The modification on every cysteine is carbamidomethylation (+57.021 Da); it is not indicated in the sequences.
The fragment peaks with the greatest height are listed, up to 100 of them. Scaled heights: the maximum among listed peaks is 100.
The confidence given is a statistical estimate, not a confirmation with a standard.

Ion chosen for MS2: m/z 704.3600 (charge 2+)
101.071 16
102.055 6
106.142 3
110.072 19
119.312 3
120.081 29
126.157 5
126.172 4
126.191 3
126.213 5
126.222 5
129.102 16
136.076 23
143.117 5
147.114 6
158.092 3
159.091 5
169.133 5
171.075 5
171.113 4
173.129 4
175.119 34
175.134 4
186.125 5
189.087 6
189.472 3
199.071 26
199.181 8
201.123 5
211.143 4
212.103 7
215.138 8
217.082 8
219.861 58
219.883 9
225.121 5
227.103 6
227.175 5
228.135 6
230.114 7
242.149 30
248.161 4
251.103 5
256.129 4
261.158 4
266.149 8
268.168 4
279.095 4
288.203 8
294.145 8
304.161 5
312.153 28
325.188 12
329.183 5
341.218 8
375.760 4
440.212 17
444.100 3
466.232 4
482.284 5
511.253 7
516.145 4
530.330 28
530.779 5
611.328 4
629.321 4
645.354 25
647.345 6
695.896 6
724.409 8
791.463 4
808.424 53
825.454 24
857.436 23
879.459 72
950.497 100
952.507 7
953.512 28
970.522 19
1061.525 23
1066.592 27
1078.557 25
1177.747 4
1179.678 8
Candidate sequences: {"ESLQAAYDELLR": "99%"}
Formula: C61H98N16O22
Monoisotopic mass: 1406.7042 Da
Precursor error: +0.9 ppm
Intensity explained: 54%
Protein: Nucleoprotein TPR (Mgtor, A1Z8P9)
Organism: Drosophila melanogaster
Fragment assignments: {"y8": 950.497, "y7": 879.459, "y6": 808.424, "y1": 175.119, "internal LQ": 242.149, "y4": 530.330, "b3-H2O": 312.153, "b2-H2O": 199.071, "y9": 1078.557, "y5": 645.354, "y9-NH3": 1061.525, "immonium Y": 136.076, "b4-H2O": 440.212, "immonium Q": 101.071, "b2": 217.082, "internal LL-CO": 199.181, "y2": 288.203, "b5-H2O": 511.253, "a2": 189.087, "a1": 102.055, "internal SL": 201.123, "internal SLQ": 329.183, "internal LL": 227.175, "y9-H2O²⁺": 530.779, "internal YD-CO": 251.103, "internal SL-CO": 173.129, "internal YD": 279.095, "y1-NH3": 158.092}

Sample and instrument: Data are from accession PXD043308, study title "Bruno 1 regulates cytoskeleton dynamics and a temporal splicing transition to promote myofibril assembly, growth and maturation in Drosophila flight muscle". Sampled organism(s): Drosophila melanogaster. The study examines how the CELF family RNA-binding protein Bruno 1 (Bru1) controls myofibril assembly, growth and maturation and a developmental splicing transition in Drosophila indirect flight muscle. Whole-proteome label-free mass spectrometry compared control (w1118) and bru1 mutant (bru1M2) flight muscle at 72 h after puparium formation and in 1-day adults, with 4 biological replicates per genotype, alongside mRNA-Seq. The protein sample was treated with trypsin for digestion. Data were collected with HCD fragmentation on Q Exactive HF.